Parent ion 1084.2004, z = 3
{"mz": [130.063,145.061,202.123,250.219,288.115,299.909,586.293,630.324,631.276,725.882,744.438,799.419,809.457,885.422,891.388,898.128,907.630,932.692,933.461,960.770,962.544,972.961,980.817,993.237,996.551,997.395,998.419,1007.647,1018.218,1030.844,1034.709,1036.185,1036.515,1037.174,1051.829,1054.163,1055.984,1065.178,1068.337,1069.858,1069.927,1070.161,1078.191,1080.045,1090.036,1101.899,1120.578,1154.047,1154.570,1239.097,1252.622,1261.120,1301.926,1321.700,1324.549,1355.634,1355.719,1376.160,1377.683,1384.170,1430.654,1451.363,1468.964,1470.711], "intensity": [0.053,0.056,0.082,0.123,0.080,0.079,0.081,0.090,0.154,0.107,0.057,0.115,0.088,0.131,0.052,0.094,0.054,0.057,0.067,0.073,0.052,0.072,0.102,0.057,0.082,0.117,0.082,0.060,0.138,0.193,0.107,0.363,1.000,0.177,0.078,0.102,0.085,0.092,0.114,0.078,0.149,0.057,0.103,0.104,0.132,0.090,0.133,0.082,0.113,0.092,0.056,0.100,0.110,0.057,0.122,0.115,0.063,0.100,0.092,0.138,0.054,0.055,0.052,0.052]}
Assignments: {"b1": 145.061, "b6": 631.276, "y6": 744.438, "precursor-H2O³⁺": 1078.191, "y20²⁺": 1154.047, "y22-NH3²⁺": 1252.622, "y22²⁺": 1261.120, "y24²⁺": 1384.170, "b27-NH3²⁺": 1470.711}
Sequence: [Carbamyl]-TPAGNFVTLEEGKGDLEEYGQDLLHTVFK
Conf.: very low
Other candidates: none in contention

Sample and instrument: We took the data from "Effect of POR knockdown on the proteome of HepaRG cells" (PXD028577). Organism of origin: Homo sapiens. Proteomic effects of CRISPR/Cas9-mediated POR knockdown in the human hepatic cell line HepaRG were studied. Two independent POR knockdown lines were compared with a vector control line using label-free LC-MS/MS, with three biological replicates each. The sample: strain: HepaRG; material: differentiated HepaRG cells. Proteolysis was carried out with trypsin. Measured on 6550 iFunnel Q-TOF LC/MS.